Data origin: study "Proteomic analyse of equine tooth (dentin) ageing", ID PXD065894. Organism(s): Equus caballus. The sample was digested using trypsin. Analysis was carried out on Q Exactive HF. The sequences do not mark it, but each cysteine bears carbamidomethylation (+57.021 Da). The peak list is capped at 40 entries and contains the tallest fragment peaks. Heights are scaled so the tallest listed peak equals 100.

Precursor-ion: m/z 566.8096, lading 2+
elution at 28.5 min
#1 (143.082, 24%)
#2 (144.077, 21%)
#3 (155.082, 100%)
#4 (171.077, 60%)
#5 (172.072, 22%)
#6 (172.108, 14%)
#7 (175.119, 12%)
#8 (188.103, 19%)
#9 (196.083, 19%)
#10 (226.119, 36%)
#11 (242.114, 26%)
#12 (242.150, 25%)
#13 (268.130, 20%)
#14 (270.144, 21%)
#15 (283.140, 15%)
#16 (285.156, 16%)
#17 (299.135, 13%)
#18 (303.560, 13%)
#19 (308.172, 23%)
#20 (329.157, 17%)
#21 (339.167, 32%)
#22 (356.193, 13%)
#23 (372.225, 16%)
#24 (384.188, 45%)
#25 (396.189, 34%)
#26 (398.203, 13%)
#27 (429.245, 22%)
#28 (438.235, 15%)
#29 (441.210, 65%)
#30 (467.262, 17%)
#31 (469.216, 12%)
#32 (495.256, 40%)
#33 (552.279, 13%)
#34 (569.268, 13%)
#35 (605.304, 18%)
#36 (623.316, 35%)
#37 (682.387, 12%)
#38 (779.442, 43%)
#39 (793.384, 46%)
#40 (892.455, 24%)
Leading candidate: GAPGAPGPVGPAGK, probability 98%
Modified residues: none; Chemical formula: C50H81N15O15; Theoretical neutral mass: 1131.6037 Da; Bonds covered: 7 of 13; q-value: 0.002; Observed mass: 1131.605 Da; Stretches of unproven order: G1-P3, G7-P8, P11-K14
Peak identities: b3 (226.119), b4 (283.140), y4 (372.225), y5 (429.245), b8 (605.304), y8 (682.387), y9 (779.442)